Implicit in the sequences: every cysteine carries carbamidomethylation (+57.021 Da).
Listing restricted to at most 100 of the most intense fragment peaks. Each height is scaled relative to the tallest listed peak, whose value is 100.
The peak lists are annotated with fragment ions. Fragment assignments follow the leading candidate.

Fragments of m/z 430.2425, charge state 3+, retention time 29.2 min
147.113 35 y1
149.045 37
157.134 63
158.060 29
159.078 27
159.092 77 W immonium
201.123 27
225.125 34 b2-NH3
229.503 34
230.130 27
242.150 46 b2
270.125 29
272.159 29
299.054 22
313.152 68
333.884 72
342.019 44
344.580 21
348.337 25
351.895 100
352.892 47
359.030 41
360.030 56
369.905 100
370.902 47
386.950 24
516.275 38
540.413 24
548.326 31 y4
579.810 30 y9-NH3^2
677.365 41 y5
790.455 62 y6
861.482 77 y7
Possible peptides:
* LQWALECLKK [99%]
Chemical formula: C59H97N15O15S
Theoretical neutral mass: 1287.7009 Da
Intensity explained: 30%
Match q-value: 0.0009

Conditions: Sample details: organism: Plasmodium falciparum; strain: NF54; extract: streptavidin pull-down of biotinylated proteins; method: nanoLC-MS/MS Orbitrap Exploris 480 DDA positive mode. Peptides were generated by digestion with trypsin. Fragmented by HCD.